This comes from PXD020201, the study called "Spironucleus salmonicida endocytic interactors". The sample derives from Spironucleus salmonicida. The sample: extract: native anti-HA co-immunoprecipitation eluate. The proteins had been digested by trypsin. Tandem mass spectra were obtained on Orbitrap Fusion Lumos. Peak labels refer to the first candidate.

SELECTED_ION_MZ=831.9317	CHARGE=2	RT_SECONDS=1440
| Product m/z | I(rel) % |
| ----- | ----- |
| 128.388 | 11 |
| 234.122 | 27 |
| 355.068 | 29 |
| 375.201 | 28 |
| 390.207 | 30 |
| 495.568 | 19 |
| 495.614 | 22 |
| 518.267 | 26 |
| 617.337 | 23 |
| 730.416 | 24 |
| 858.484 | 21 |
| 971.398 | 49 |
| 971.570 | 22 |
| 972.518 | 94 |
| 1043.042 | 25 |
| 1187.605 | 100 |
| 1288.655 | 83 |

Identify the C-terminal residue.
R, arginine.

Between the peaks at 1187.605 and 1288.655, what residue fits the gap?
The distance between the peaks is 101.050, which fits the residue mass of threonine (T), 101.048.

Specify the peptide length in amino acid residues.
Residue count: 14.

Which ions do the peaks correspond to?
y3 = 390.21 | y4 = 518.27 | y5 = 617.34 | y6 = 730.42 | y7 = 858.48 | y8 = 972.52 | y10 = 1187.61 | y11 = 1288.66 | b3 = 375.20 | a2 = 234.12

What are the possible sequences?
NFLTSQNQIVQSQR
Certainty: near certain
Not ruled out: none close